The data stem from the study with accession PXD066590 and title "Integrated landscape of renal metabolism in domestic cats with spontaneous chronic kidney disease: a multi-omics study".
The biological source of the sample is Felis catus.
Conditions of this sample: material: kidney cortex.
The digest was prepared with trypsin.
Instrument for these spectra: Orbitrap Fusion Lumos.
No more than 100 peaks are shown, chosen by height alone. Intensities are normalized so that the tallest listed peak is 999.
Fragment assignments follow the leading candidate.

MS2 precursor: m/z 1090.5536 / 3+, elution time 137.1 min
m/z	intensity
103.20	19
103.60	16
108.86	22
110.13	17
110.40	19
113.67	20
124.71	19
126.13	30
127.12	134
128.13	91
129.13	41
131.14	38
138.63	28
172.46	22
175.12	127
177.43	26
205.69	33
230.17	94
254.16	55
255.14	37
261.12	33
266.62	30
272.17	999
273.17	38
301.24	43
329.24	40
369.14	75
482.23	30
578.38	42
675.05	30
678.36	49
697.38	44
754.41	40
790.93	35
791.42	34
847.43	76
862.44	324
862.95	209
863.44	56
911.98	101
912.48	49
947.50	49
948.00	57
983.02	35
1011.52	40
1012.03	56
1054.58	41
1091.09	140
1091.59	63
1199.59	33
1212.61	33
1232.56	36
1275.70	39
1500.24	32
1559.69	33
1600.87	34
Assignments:
175.12: y1
272.17: y2
847.43: y7
329.24: b1
678.36: b4
697.38: b10++
754.41: b11++
862.44: b13++
911.98: b14++
947.50: b15++
983.02: b16++
1011.52: b17++
254.16: y2-H2O
255.14: y2-NH3
1275.70: b9-NH3
301.24: a1
261.12: internal PY
230.17: intact tag
126.13: tag reporter
127.12: tag reporter
128.13: tag reporter
129.13: tag reporter
131.14: tag reporter
273.17: y2 13C
862.95: b13++ 13C
863.44: b13++ 13C2
912.48: b14++ 13C
948.00: b15++ 13C
1012.03: b17++ 13C
Best candidate: (tmt)-VYADRFTPLTNTDVAAGLC(cam)QPYLSDPR 90%
Modifications: a TMT 6/10/11-plex tag on the N-terminus and carbamidomethylation on C19; Calculated mass: 3268.6390 Da; Error: +0.0 ppm; Explained intensity: 76%; Bonds covered: 12 of 26; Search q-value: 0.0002; Source protein: D-amino-acid oxidase (DAO, A0ABI8ACL7); Organism: Felis catus; Measured neutral mass: 3268.639 Da; Order not fixed by the main ion series: Y2-D4, R5-T10, T12-D13, L18-Q20, P21-D25